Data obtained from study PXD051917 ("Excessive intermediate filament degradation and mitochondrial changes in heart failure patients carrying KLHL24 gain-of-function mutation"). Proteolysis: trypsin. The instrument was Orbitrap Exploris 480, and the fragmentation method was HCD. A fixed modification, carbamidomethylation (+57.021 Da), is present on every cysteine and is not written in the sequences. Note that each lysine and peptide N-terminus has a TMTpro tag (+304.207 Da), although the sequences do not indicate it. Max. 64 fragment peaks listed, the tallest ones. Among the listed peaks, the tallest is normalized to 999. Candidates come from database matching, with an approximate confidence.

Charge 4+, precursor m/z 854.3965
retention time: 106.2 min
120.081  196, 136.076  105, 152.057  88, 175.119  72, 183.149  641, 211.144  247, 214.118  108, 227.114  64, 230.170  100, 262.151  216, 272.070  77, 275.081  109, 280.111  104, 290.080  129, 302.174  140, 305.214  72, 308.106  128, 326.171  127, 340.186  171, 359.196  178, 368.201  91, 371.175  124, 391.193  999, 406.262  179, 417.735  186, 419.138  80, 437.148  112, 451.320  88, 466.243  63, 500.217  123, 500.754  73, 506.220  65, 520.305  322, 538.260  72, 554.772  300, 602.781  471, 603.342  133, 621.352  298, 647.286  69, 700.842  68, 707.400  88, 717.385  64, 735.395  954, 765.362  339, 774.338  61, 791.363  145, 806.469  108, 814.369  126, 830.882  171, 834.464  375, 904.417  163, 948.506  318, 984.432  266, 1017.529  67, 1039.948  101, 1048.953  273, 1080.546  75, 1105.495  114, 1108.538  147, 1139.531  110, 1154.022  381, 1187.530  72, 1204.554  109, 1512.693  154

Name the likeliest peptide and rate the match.
- TNTNVNCPIECFMPLDVQADREDSRE | 0.99

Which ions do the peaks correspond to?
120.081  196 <F immonium>, 136.076  105 <unassigned>, 152.057  88 <unassigned>, 175.119  72 <unassigned>, 183.149  641 <PI-CO internal>, 211.144  247 <PI internal>, 214.118  108 <NV internal>, 227.114  64 <unassigned>, 230.170  100 <unassigned>, 262.151  216 <unassigned>, 272.070  77 <EC-H2O internal>, 275.081  109 <NC internal>, 280.111  104 <CF-CO internal>, 290.080  129 <EC internal>, 302.174  140 <unassigned>, 305.214  72 <whole tag>, 308.106  128 <CF internal>, 326.171  127 <PLD internal>, 340.186  171 <PIE internal>, 359.196  178 <unassigned>, 368.201  91 <unassigned>, 371.175  124 <CPI internal>, 391.193  999 <y3>, 406.262  179 <b1>, 417.735  186 <unassigned>, 419.138  80 <ECF-H2O internal>, 437.148  112 <ECF internal>, 451.320  88 <unassigned>, 466.243  63 <unassigned>, 500.217  123 <CPIE internal>, 500.754  73 <unassigned>, 506.220  65 <y4>, 520.305  322 <b2>, 538.260  72 <unassigned>, 554.772  300 <unassigned>, 602.781  471 <y10++>, 603.342  133 <b3-H2O>, 621.352  298 <b3>, 647.286  69 <PIECF internal>, 700.842  68 <unassigned>, 707.400  88 <a4>, 717.385  64 <b4-H2O>, 735.395  954 <b4>, 765.362  339 <y13++>, 774.338  61 <y6-NH3>, 791.363  145 <y6>, 806.469  108 <a5>, 814.369  126 <unassigned>, 830.882  171 <y14++>, 834.464  375 <b5>, 904.417  163 <y15++>, 948.506  318 <b6>, 984.432  266 <y16++>, 1017.529  67 <unassigned>, 1039.948  101 <y17-H2O++>, 1048.953  273 <y17++>, 1080.546  75 <a7>, 1105.495  114 <y9>, 1108.538  147 <b7>, 1139.531  110 <unassigned>, 1154.022  381 <y19++>, 1187.530  72 <y10-NH3>, 1204.554  109 <y10>, 1512.693  154 <b23++>

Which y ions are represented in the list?
y3, y4, y6, y9, y10, y13, y14, y15, y16, y17 and y19.

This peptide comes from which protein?
Fibronectin (FN1, P02751), residues 2452 to 2477.

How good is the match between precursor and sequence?
The expected m/z is 854.3975, making the error -1.2 ppm.